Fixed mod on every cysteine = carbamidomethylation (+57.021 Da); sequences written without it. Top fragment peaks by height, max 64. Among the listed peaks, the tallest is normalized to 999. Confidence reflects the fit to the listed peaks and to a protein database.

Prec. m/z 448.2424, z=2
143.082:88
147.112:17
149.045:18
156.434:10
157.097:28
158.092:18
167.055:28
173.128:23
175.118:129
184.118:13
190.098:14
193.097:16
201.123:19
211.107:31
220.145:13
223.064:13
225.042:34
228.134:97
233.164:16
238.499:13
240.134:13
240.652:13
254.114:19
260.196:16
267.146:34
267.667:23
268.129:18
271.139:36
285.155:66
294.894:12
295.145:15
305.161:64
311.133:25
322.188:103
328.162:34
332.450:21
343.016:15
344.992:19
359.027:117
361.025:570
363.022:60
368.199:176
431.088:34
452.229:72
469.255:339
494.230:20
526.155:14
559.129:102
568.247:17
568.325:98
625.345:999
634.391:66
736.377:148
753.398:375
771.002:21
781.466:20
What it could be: {"[Carbamyl]-VQGVFFR": 0.99}
PTMs: carbamylation on the N-terminus; Chemical formula: C42H62N12O10; Calculated mass: 894.4712 Da; Cleavages seen: 6 of 6; Protein: Acylphosphatase-1 (ACYP1, P07311); Location: 18-24
Annotated peaks:
143.08,b1
157.10,internal GV
158.09,y1-NH3
175.12,y1
254.11,b2-NH3
271.14,b2
285.16,internal QGV
295.15,internal FF
305.16,y2-NH3
311.13,b3-NH3
322.19,y2
328.16,b3
452.23,y3-NH3
469.26,y3
568.33,y4
625.35,y5
736.38,y6-NH3
753.40,y6

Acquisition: Material from Homo sapiens was analysed. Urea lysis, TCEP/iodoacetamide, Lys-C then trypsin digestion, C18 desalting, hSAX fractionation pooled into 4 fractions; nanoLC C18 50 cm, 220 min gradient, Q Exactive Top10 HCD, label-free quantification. Sample details: strain: NB4; material: cells; medium: RPMI-1640; method: label-free nanoLC-MS/MS, Q Exactive, Top10 HCD. Enzyme used for proteolysis: trypsin. These are HCD spectra.